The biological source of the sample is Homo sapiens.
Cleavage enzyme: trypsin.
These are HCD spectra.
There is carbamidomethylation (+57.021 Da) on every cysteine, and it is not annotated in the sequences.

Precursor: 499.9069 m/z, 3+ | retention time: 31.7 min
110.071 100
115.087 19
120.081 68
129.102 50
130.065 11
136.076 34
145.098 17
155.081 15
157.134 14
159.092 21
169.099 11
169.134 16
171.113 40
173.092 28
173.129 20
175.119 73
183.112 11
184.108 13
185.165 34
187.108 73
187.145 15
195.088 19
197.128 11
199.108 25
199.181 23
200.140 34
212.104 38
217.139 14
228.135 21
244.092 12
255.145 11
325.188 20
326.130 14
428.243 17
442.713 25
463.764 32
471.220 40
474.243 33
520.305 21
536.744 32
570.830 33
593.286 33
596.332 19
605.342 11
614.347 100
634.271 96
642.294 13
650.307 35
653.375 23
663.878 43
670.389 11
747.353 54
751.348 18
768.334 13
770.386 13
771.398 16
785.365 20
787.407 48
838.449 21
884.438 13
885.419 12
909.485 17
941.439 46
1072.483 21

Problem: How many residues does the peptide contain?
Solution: It has 13 residues.

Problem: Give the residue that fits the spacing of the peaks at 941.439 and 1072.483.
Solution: A difference of 131.044 is observed; it matches methionine (M), residue mass 131.040.

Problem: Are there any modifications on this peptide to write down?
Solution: None to report.

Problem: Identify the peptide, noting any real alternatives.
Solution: TPNLMGHLCGNQR, 0.99

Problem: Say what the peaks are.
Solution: 175.119 y1; 474.243 y4; 634.271 y5; 747.353 y6; 442.713 y7^2+; 941.439 y8; 471.220 y8^2+; 1072.483 y9; 536.744 y9^2+; 593.286 y10^2+; 650.307 y11^2+; 199.108 b2; 171.113 a2; 325.188 internal PNL; 326.130 internal MGH; 110.071 imm H

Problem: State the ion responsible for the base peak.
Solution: mz=110.071; ion=imm H; description=the immonium ion of histidine

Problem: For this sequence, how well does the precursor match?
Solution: The calculated m/z comes out at 499.9065, for an error of +0.8 ppm.

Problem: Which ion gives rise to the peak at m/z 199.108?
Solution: m/z: 199.108 | Ion: b2 | Description: the first 2 residues (TP), charge 1+